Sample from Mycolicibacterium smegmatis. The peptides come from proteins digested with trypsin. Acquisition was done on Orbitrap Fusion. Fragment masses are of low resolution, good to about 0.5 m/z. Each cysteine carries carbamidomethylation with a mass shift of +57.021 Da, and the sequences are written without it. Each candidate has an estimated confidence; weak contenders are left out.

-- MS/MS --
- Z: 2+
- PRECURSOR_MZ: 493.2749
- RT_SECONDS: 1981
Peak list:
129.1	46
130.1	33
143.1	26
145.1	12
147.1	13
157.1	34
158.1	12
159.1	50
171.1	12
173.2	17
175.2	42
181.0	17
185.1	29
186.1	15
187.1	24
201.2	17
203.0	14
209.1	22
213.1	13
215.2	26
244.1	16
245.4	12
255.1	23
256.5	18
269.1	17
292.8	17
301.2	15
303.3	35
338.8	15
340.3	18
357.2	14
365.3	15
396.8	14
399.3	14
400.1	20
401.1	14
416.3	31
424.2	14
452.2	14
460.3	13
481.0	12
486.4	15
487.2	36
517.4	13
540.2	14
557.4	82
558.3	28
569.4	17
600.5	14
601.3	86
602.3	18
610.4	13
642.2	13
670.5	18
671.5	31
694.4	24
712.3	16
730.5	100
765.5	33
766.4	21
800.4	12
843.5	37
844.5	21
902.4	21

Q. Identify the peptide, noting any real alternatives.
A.
- AALENALQR: 99%

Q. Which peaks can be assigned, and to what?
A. 175.2 (y1); 303.3 (y2); 416.3 (y3); 487.2 (y4); 601.3 (y5); 301.2 (y5²⁺); 730.5 (y6); 843.5 (y7); 143.1 (b2); 157.1 (y1-H2O); 399.3 (y3-NH3); 602.3 (y5 iso1); 844.5 (y7 iso1)

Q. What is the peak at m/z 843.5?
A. The peak at m/z 843.5 belongs to y7, i.e. the last 7 residues (LENALQR), charge 1+.